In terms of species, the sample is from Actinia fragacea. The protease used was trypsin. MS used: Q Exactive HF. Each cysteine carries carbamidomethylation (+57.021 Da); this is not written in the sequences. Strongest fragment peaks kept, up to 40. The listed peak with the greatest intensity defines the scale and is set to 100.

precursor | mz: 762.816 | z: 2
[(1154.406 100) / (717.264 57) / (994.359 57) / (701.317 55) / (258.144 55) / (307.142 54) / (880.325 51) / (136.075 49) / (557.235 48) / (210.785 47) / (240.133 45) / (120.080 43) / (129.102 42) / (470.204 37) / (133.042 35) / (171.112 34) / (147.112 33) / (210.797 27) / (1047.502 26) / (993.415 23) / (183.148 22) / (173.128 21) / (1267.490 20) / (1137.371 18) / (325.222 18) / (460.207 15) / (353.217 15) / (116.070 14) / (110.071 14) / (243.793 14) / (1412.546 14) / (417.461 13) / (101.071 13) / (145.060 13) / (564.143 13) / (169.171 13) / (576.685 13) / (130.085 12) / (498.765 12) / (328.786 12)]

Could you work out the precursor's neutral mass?
The expression (m/z − 1.00728) × 2 evaluates to 1523.617 Da.

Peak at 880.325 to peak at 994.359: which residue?
The gap amounts to 114.034; the matching residue is asparagine (N) at residue mass 114.043.

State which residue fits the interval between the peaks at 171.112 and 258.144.
The residue matching the gap of 87.032 is serine (S), residue mass 87.032.

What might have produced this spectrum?
  LGSLCNYCSYCK, probability 0.99

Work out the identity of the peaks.
129.102 = y1-H2O+, 130.085 = y1-NH3+, 133.042 = immonium C(cam), 136.075 = immonium Y, 145.060 = GS internal, 147.112 = y1+, 171.112 = b2+, 240.133 = b3-H2O+, 258.144 = b3+, 307.142 = y2+, 353.217 = b4-H2O+, 470.204 = y3+, 557.235 = y4+, 717.264 = y5+, 880.325 = y6+, 994.359 = y7+, 1137.371 = y8-NH3+, 1154.406 = y8+, 1267.490 = y9+